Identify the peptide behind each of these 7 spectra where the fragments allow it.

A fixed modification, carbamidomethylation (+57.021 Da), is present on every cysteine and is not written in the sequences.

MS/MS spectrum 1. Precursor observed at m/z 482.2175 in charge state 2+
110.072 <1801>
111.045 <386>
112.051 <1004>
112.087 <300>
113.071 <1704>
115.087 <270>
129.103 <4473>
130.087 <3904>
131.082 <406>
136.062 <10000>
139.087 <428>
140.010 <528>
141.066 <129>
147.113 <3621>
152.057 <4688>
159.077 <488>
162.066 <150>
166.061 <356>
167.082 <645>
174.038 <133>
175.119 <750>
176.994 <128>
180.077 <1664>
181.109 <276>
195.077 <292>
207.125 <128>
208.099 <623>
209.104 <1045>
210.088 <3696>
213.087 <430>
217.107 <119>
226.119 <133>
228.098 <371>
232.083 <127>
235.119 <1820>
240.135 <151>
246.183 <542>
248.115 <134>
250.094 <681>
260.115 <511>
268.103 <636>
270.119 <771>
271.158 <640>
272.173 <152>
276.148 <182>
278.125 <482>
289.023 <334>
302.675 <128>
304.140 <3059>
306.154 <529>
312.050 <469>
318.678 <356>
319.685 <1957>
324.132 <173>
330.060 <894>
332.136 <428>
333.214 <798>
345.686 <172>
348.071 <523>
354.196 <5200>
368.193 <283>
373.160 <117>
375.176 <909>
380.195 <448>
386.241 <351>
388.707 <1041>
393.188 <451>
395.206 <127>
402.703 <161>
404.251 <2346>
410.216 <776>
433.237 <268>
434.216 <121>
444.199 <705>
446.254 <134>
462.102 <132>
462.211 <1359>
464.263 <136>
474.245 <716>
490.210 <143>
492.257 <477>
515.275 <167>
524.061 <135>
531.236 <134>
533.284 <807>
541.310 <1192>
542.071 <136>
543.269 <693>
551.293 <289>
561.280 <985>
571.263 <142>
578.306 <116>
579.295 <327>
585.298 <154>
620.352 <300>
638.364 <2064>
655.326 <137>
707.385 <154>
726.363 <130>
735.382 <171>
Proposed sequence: ASS(+79.97)PHASVK [near certain, 99%]
Calculated mass: 962.4223 Da; Bond coverage: 7 of 8; Precursor neutral mass: 962.420 Da
Fragment ions:
110.072  immonium H
129.103  y1-H2O
130.087  y1-NH3
131.082  a2
141.066  b2-H2O
147.113  y1
159.077  b2
228.098  b3-H3PO4
246.183  y2
271.158  y5++
306.154  internal PHA
319.685  y6++
333.214  y3
354.196  y7-H3PO4++
386.241  y4-H2O
393.188  internal PHAS
395.206  internal HASV
404.251  y4
462.211  b5-H3PO4
492.257  internal PHASV
541.310  y5
620.352  y6-H2O
638.364  y6
707.385  y7-H3PO4

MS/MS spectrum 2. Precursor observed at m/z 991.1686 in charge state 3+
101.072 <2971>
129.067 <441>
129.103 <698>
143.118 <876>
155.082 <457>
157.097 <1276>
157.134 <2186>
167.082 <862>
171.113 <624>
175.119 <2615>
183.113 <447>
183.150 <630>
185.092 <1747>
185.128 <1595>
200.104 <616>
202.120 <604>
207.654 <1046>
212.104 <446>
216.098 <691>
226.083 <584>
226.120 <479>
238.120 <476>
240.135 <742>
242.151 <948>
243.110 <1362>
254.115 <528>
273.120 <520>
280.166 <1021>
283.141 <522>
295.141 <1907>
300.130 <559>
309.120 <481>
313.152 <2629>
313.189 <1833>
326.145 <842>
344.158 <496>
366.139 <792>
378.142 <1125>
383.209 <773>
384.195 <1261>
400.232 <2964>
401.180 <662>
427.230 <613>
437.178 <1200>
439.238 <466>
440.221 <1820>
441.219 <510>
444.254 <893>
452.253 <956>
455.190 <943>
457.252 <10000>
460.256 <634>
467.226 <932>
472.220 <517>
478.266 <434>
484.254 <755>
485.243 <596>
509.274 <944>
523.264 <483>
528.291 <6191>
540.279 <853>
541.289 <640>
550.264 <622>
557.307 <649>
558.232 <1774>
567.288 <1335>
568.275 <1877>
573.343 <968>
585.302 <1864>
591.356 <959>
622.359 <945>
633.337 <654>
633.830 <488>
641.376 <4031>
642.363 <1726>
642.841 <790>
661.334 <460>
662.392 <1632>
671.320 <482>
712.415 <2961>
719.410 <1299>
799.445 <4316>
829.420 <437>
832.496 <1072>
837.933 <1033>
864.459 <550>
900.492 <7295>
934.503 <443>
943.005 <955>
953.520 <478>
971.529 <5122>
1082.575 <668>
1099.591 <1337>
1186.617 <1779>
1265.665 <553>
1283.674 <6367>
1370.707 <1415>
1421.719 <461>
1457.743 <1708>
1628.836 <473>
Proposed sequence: AIQNGTPLS(+79.97)PTLAGISSPSQATSALAGPGAR [very likely, 90%] or AIQNGTPLSPT(+79.97)LAGISSPSQATSALAGPGAR [long shot, 10%]
Too few site-determining ions to place the modification firmly.
Calculated mass: 2970.4812 Da; Bond coverage: 19 of 30; Precursor neutral mass: 2970.484 Da
Fragment ions under the best match:
101.072  immonium Q
129.067  internal AG
143.118  internal GI-CO
155.082  internal GP
157.097  internal SP-CO
157.134  a2
167.082  internal SP-H2O
171.113  internal GI
175.119  y1
185.092  internal SP
185.128  b2
200.104  internal QA
212.104  internal GPG
216.098  internal SQ
226.120  internal AGP
242.151  internal IQ
243.110  internal QN
273.120  internal NGT
283.141  internal AGPG
295.141  internal PSQ-H2O
300.130  internal QNG
313.152  internal PSQ
313.189  b3
378.142  internal PLS(+79.97)
383.209  y4-NH3
400.232  y4
401.180  internal QNGT
427.230  b4
457.252  y5
467.226  b5-NH3
484.254  b5
528.291  y6
541.289  y12-H2O++
557.307  a6
567.288  b6-H2O
568.275  b6-NH3
585.302  b6
633.337  y14-H2O++
633.830  y14-NH3++
641.376  y7
712.415  y8
799.445  y9
864.459  b9-H3PO4
900.492  y10
953.520  y11-H2O
971.529  y11
1099.591  y12
1186.617  y13
1265.665  y14-H2O
1283.674  y14
1370.707  y15
1457.743  y16

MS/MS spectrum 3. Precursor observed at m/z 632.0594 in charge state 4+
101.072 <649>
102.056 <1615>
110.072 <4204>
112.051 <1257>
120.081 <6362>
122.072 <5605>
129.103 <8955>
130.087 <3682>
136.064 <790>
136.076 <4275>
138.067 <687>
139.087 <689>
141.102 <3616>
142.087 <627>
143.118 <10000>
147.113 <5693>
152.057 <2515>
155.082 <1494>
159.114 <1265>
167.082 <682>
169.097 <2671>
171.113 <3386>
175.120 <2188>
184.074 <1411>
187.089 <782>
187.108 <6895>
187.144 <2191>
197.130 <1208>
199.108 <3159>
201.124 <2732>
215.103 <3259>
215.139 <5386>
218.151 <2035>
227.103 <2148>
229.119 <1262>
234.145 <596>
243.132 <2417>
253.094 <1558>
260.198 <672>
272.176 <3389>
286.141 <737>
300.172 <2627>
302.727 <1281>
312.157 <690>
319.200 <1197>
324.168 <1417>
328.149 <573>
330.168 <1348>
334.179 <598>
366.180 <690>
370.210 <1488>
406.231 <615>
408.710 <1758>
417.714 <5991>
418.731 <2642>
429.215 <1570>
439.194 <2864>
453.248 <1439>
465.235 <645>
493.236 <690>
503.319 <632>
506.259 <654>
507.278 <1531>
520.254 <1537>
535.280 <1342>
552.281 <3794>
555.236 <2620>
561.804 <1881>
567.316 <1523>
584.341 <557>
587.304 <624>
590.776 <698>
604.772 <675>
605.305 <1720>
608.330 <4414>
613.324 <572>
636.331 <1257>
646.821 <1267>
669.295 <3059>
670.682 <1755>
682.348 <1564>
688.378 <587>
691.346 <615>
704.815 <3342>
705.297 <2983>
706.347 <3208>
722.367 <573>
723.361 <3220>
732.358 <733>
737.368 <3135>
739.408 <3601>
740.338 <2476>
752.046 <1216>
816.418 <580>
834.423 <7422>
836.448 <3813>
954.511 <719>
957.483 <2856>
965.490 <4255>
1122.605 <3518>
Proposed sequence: LTDYKSS(+79.97)PHVEAAVIPETTSTAK [likely, 80%] or LTDYKS(+79.97)SPHVEAAVIPETTSTAK [long shot, 20%]
Too few site-determining ions to place the modification firmly.
Precursor neutral mass: 2524.208 Da
Fragment ions under the best match:
102.056  immonium E
110.072  immonium H
129.103  y1-H2O
130.087  y1-NH3
136.076  immonium Y
147.113  y1
187.144  a2
197.130  b2-H2O
201.124  y2-NH3
215.139  b2
218.151  y2
312.157  b3-H2O
319.200  y3
328.149  internal PET
330.168  b3
366.180  internal HVE
406.231  y4
408.710  y8-H2O++
417.714  y8++
465.235  a4
493.236  b4
507.278  y5
555.236  b9++
604.772  b10++
605.305  internal PHVEAA
608.330  y6
669.295  b11++
691.346  b13-H3PO4++
704.815  b12++
737.368  y7
740.338  b13++
816.418  y8-H2O
834.423  y8

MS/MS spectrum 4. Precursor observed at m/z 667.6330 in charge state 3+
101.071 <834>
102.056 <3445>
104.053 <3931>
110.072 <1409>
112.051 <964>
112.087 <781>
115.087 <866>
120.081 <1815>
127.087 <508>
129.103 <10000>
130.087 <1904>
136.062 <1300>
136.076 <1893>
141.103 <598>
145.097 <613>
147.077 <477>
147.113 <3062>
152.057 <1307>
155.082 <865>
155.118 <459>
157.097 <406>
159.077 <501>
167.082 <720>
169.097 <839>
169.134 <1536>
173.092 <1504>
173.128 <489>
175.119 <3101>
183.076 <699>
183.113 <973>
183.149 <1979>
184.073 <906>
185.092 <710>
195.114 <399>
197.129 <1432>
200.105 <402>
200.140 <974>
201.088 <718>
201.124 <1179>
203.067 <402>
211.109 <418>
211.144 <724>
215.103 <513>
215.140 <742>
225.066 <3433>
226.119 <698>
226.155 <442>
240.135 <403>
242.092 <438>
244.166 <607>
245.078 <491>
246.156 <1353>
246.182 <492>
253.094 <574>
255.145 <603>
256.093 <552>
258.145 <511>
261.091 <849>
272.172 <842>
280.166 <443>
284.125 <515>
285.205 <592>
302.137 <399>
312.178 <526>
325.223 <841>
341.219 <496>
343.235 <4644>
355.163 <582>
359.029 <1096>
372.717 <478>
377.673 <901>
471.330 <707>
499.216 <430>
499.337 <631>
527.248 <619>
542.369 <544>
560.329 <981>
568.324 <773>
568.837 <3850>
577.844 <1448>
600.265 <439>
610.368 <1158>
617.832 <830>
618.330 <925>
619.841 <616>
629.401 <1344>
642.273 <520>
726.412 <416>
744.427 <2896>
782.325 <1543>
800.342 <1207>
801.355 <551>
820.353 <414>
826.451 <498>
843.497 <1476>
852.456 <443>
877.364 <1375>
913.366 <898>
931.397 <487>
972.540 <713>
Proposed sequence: EATKDDS(+79.97)AMEVDSAKPVK [toss-up, 50%] or EAT(+79.97)KDDSAMEVDSAKPVK [toss-up, 45%]
Too few site-determining ions to place the modification firmly.
Precursor neutral mass: 1999.877 Da
Fragment ions under the best match:
102.056  a1
104.053  immonium M
129.103  y1-H2O
130.087  y1-NH3
147.113  y1
173.092  a2
183.076  b2-H2O
201.088  b2
246.182  y2
284.125  b3-H2O
302.137  b3
325.223  y3-H2O
343.235  y3
372.717  y7++
471.330  y4
527.248  b5-H2O
542.369  y5
629.401  y6
642.273  b6-H2O
726.412  y7-H2O
744.427  y7
800.342  b8-H3PO4
843.497  y8
972.540  y9

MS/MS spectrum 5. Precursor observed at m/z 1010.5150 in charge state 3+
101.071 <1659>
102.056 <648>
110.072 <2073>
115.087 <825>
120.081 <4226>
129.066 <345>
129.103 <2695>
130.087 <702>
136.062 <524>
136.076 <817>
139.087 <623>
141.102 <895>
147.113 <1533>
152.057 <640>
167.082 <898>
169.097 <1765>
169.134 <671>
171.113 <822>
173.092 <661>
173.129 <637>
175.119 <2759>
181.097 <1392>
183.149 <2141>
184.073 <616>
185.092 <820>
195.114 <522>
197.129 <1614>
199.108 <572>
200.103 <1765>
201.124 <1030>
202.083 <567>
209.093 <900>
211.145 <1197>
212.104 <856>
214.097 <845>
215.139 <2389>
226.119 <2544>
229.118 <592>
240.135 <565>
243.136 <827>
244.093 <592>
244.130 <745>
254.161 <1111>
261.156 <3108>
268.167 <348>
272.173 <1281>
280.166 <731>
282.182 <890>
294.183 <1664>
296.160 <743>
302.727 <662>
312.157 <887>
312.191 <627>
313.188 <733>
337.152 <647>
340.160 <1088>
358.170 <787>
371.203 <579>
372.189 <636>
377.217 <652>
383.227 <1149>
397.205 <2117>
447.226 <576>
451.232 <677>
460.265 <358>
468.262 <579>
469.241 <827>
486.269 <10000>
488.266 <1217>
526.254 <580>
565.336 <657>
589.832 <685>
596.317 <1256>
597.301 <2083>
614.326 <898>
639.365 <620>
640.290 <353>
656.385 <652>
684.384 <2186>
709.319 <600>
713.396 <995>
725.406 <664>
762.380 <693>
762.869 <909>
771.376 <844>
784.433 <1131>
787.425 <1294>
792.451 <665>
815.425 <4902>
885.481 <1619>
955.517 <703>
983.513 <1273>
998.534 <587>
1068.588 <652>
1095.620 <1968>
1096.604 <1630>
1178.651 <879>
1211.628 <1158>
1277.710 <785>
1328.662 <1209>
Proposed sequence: RPSFPVMPALDENSIVT(+79.97)PLTAVQPQNK [near certain, 99%]
Calculated mass: 3028.5093 Da; Bond coverage: 17 of 26; Precursor neutral mass: 3028.523 Da
Fragment ions:
101.071  immonium Q
102.056  immonium E
120.081  immonium F
129.103  y1-H2O
130.087  y1-NH3
141.102  internal PA-CO
147.113  y1
167.082  internal PS-H2O
169.097  internal PA
169.134  internal PV-CO
171.113  internal AV
173.092  internal TA
173.129  internal SI-CO
183.149  internal PL-CO
184.073  internal NS-H2O
185.092  internal PS
195.114  y3++
197.129  internal PV
201.124  internal SI
202.083  internal NS
211.145  internal PL
215.139  internal LT
226.119  internal QP
229.118  internal LD
244.093  internal EN
244.130  y2-NH3
254.161  b2
261.156  y2
282.182  internal PAL
294.183  internal PLT-H2O
312.191  internal PLT
340.160  internal PQN
371.203  y3-H2O
372.189  y3-NH3
383.227  internal PLTA
460.265  a4
469.241  y4-NH3
486.269  y4
488.266  b4
526.254  internal PALDE
589.832  y11-H3PO4++
597.301  y5-NH3
614.326  y5
639.365  y12-H3PO4++
656.385  a6
684.384  b6
713.396  y6
762.869  b14-NH3++
771.376  b14++
784.433  y7
787.425  a7
815.425  b7
885.481  y8
955.517  a9
983.513  b9
1095.620  y10
1096.604  b10
1178.651  y11-H3PO4
1211.628  b11

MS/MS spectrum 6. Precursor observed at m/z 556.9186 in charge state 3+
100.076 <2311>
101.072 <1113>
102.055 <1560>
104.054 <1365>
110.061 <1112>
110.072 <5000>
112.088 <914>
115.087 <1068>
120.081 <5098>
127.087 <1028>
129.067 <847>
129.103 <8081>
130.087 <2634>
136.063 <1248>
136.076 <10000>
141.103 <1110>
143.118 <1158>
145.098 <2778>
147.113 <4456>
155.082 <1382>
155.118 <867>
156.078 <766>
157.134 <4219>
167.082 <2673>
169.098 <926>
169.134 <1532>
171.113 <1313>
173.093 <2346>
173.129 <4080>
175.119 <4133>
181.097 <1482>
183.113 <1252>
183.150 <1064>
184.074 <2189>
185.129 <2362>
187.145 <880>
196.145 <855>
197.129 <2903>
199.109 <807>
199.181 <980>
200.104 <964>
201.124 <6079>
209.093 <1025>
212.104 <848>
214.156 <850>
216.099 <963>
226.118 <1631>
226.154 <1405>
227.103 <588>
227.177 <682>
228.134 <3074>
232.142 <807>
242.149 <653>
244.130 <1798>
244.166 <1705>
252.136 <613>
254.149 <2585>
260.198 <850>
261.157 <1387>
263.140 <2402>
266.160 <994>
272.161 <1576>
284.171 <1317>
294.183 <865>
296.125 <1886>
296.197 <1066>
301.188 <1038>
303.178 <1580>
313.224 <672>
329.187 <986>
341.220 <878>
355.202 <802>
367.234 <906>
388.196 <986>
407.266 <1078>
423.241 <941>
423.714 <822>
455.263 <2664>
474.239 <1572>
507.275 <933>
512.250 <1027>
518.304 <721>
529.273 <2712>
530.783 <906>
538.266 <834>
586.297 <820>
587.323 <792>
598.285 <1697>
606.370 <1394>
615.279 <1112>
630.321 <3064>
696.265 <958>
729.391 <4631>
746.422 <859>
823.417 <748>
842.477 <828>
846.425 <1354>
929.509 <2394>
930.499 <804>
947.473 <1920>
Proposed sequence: KDS(+79.97)VGEYGM(+15.99)AQFLK [likely, 80%] or KDSVGEY(+79.97)GM(+15.99)AQFLK [long shot, 10%]
Too few site-determining ions to place the modification firmly.
Precursor neutral mass: 1667.734 Da
Fragment ions under the best match:
101.072  immonium Q
102.055  immonium E
104.054  immonium M
120.081  immonium F
129.103  y1-H2O
130.087  y1-NH3
136.076  immonium Y
147.113  y1
226.118  b2-H2O
227.103  b2-NH3
244.130  b2
260.198  y2
407.266  y3
518.304  y4-NH3
598.285  b6-H3PO4
606.370  y5
696.265  b6
746.422  y7-CH4SO

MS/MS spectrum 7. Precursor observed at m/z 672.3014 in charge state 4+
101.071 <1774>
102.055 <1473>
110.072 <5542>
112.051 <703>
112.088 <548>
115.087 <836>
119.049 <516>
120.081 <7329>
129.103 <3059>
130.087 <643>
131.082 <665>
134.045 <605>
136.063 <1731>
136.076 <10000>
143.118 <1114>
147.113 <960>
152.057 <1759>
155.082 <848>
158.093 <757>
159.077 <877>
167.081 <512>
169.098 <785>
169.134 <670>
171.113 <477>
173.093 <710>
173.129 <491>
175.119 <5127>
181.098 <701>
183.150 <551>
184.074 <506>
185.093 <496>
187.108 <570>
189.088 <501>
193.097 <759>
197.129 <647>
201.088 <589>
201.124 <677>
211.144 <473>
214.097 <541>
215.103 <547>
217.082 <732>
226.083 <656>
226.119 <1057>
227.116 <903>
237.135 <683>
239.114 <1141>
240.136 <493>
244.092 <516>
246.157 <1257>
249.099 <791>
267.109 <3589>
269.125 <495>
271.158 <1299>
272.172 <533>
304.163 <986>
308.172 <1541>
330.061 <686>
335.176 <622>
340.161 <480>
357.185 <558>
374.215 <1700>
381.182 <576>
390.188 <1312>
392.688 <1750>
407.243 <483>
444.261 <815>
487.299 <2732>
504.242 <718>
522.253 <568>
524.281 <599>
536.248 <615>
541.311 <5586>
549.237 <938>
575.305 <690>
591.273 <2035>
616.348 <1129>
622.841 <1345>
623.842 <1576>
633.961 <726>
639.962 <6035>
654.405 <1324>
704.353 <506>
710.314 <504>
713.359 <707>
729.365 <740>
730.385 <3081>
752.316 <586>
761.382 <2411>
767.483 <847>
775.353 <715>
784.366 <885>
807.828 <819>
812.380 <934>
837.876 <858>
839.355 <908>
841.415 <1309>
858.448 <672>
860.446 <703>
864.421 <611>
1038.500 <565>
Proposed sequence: HETSVTDS(+79.97)PRPSFSGYQNELQAR [long shot, 25%] or HETS(+79.97)VTDSPRPSFSGYQNELQAR [long shot, 25%] or HETSVT(+79.97)DSPRPSFSGYQNELQAR [long shot, 15%] or HET(+79.97)SVTDSPRPSFSGYQNELQAR [long shot, 15%]
Too few site-determining ions to place the modification firmly.
Precursor neutral mass: 2685.176 Da
Fragment ions under the best match:
101.071  immonium Q
102.055  immonium E
110.072  immonium H
112.088  immonium R-NH3
120.081  immonium F
136.076  immonium Y
158.093  y1-NH3
175.119  y1
239.114  a2
246.157  y2
249.099  b2-H2O
267.109  b2
340.161  a3
357.185  y3-NH3
374.215  y3
487.299  y4
536.248  b5-H2O
616.348  y5
713.359  y6-NH3
730.385  y6
752.316  b7-H2O
784.366  b15-H3PO4++
839.355  b8-H3PO4
841.415  y7-NH3
858.448  y7

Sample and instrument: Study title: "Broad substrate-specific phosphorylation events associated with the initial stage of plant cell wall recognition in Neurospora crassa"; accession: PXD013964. Sample species: Neurospora crassa. Protease used: trypsin. Spectra from Q Exactive.